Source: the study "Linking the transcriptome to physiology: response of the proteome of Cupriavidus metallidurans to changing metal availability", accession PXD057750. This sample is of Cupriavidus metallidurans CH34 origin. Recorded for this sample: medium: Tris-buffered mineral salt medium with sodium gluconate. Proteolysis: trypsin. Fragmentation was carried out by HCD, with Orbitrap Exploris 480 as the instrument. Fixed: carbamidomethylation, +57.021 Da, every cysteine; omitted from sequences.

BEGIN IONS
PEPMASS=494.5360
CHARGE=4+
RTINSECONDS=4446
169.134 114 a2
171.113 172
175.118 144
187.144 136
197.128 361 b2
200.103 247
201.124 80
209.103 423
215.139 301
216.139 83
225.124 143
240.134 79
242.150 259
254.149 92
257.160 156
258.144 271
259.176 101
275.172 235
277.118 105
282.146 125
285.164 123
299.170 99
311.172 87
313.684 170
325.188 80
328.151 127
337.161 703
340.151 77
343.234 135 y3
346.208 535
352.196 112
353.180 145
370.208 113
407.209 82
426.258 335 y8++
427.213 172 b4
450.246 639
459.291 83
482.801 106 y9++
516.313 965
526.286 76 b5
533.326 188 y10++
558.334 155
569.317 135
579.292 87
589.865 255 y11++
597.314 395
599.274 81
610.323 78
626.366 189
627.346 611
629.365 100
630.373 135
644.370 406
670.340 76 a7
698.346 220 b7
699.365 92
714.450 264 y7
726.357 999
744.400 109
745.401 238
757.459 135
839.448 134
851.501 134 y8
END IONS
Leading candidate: VPTEVDGVLTLHGVSKPVK
P(correct): 0.99
Other contenders: none in contention
Explained intensity: 18%
Backbone bonds with an ion: 10 of 18
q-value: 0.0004
Source protein: Polyprenyl-pyrophosphate binding protein (yceI, Q1LJ50)
Position in protein: 120-138
Species: Cupriavidus metallidurans
Measured neutral mass: 1974.115 Da
Termini: one end was not made by the enzyme
Residues the ladder does not order: V1-P2, T3-E4, D6-G7, G13-K16, P17-K19